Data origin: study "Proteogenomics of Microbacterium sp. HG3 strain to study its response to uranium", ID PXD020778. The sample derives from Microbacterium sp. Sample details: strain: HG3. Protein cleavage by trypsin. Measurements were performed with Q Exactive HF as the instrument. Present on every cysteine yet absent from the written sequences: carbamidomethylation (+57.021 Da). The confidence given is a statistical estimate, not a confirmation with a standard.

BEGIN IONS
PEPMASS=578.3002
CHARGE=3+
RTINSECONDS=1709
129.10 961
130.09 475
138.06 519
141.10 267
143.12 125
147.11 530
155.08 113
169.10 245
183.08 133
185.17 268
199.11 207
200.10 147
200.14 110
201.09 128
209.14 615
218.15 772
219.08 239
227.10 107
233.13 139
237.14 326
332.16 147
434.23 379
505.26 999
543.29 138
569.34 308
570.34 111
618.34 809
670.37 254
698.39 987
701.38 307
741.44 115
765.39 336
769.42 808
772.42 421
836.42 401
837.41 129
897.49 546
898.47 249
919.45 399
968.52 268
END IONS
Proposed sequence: VLRAEEAQAM[+15.9949]IASEAK
Estimated probability: 99%
Chemical formula: C72H125N21O26S
Monoisotopic mass: 1731.8825 Da
Mass error: -2.2 ppm
Explained intensity: 72%
Cleavages seen: 10 of 15
Matched peaks: 129.10 y1-H2O | 130.09 y1-NH3 | 147.11 y1 | 183.08 int AE-H2O | 185.17 a2 | 200.10 int AQ | 200.14 y2-H2O | 201.09 int AE | 218.15 y2 | 219.08 int AM[+15.9949] | 332.16 int AM[+15.9949]I | 434.23 y4 | 505.26 y5 | 569.34 b5 | 618.34 y6 | 698.39 b6 | 701.38 y7-CH4SO | 765.39 y7 | 769.42 b7 | 772.42 y8-CH4SO | 836.42 y8 | 897.49 b8 | 968.52 b9